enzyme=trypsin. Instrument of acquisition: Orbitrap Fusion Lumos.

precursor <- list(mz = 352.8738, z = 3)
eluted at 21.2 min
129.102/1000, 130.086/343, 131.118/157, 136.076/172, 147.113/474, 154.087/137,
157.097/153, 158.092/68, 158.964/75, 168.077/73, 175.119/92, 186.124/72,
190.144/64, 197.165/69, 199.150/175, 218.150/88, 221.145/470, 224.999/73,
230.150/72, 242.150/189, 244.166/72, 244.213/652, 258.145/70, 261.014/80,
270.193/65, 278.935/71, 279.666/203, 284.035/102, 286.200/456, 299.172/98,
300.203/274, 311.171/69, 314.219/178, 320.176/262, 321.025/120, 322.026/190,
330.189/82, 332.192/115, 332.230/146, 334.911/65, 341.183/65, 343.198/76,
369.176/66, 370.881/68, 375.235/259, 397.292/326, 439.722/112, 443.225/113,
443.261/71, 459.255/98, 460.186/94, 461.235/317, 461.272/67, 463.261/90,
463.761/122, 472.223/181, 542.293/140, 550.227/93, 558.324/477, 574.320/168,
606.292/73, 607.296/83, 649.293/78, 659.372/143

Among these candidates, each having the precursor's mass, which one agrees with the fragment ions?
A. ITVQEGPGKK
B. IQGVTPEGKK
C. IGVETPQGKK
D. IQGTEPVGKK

B. Match counts for b and y ions: 2 for A, 9 for B, 2 for C and 4 for D.

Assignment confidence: 99%
Matched peaks:
129.102 → y1-H2O
558.324 → y5
147.113 → y1
130.086 → y1-NH3
279.666 → y5²⁺
242.150 → b2
314.219 → y3-H2O
332.230 → y3
659.372 → y6
299.172 → b3
463.261 → y9-H2O²⁺
330.189 → y6²⁺
443.261 → y4-H2O
258.145 → int GVT
461.272 → y4